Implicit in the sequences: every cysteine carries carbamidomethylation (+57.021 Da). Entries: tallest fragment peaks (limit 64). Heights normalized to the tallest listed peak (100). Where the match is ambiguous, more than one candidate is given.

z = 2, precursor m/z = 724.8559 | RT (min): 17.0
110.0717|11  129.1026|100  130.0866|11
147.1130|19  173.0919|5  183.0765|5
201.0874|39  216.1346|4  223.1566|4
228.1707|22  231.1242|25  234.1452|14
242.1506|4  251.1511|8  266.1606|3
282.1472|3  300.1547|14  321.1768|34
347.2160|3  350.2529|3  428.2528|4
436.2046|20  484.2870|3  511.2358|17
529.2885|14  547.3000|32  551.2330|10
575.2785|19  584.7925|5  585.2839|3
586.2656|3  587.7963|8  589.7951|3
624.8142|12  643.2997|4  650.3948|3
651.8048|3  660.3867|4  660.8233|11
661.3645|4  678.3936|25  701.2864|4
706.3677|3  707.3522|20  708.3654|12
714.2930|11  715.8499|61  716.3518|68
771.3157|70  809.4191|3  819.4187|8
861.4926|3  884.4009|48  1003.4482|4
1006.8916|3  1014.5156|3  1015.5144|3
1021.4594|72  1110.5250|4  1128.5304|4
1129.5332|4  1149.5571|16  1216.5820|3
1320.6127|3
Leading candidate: EAVKHIGYDDSSK
Reliability: 99%
Modifications: none
Calculated monoisotopic mass: 1447.6943 Da
Matched intensity: 84%
Source protein: S-adenosylmethionine synthase isoform type-2 (MAT2A, P31153)
Position in protein: 85-97
Measured neutral mass: 1447.697 Da
Annotation: 147.11: y(1) | 234.15: y(2) | 321.18: y(3) | 436.20: y(4) | 551.23: y(5) | 714.29: y(6) | 771.32: y(7) | 884.40: y(8) | 1021.46: y(9) | 511.24: y(9)++ | 1149.56: y(10) | 575.28: y(10)++ | 624.81: y(11)++ | 201.09: b(2) | 300.15: b(3) | 428.25: b(4) | 678.39: b(6) | 1128.53: b(10) | 651.80: b(12)++ | 129.10: y(1)-H2O | 130.09: y(1)-NH3 | 216.13: y(2)-H2O | 1003.45: y(9)-H2O | 183.08: b(2)-H2O | 282.15: b(3)-H2O | 547.30: b(5)-H2O | 660.39: b(6)-H2O | 661.36: b(6)-NH3 | 1110.53: b(10)-H2O | 173.09: a(2) | 650.39: a(6) | 715.85: precursor-H2O++ | 223.16: internal-HI-CO | 228.17: internal-VK | 251.15: internal-HI | 266.16: internal-KH | 110.07: H immonium | 716.35: precursor-H2O++ isotope | 1129.53: b(10) isotope

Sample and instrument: The sample originates from Homo sapiens. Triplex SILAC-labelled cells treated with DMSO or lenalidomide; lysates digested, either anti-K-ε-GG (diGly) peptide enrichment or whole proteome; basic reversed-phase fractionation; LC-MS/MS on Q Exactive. The sample was digested using trypsin. Fragmentation method: HCD.